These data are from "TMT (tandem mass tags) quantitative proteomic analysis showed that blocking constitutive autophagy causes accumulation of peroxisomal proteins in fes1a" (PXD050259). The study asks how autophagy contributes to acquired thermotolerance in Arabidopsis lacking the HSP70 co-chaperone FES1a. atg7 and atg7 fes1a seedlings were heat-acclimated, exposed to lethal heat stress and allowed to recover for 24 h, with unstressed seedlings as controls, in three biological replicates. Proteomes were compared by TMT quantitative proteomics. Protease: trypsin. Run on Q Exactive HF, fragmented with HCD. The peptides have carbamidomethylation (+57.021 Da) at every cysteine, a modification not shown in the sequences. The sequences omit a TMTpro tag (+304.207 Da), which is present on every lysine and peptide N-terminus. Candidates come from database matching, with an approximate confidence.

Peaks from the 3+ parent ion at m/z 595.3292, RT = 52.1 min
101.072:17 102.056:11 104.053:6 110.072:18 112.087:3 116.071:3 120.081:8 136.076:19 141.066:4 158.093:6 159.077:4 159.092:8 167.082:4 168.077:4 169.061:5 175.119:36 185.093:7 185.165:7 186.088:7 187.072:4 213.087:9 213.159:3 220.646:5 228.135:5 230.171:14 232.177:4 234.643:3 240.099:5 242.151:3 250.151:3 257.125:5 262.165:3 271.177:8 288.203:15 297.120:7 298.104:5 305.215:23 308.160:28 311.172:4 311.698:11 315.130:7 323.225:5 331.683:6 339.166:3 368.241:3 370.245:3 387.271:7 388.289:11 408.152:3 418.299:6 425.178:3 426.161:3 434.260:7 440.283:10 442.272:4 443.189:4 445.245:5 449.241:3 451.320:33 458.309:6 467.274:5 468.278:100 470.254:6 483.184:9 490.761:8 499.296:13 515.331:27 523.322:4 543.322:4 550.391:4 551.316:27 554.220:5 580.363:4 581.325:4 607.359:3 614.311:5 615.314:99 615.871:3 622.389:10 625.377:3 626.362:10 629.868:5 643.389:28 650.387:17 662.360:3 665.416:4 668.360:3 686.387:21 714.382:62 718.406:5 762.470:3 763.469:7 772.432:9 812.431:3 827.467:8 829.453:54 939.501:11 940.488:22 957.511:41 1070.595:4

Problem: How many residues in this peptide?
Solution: Length: 13 residues.

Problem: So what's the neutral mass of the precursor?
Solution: Evaluating 3 × (m/z − 1.00728) gives 1782.966 Da.

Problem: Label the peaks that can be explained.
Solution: y1 +R (175.119) | y2 +I (288.203) | y3 +V (387.271) | y4 +A (458.309) | y5 +G (515.331) | y6 +Q (643.389) | y7 +E (772.432) | y8 +G (829.453) | y9 +Q (957.511) | y10 +I (1070.595) | b1 +Y (468.278) | b2 +M(+15.99) (615.314) | b3 +V (714.382) | b4 +I (827.467) | y1-NH3 (158.093) | y2-NH3 (271.177) | y3-NH3 (370.245) | y6-NH3 (626.362) | y8-NH3 (812.431) | y9-H2O (939.501) | y9-NH3 (940.488) | y9-H2O++ (470.254) | b2-CH4SO (551.316) | b3-CH4SO (650.387) | b4-CH4SO (763.469) | a1 (440.283) | a3 (686.387) | int GE-CO (159.077) | int GE-H2O (169.061) | int VI-CO (185.165) | int QG (186.088) | int GE (187.072) | int VI (213.159) | int GAV (228.135) | int IQ (242.151) | int QGA (257.125) | int QGE-H2O (297.120) | int QGE (315.130) | int QGEQ (443.189) | Q immonium (101.072) | E immonium (102.056) | M immonium (104.053) | R-NH3 immonium (112.087) | Y immonium (136.076) | tag ion (305.215)

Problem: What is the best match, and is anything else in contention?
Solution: YM(+15.99)VIQGEQGAVIR
Certainty: 99%
Competing matches: none in contention

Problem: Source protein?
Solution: Profilin-1 (PRF1, Q42449), residues 72 to 84 (shared; other genes: 2).

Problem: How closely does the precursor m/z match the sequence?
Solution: The error is +1.9 ppm, given a calculated m/z of 595.3280.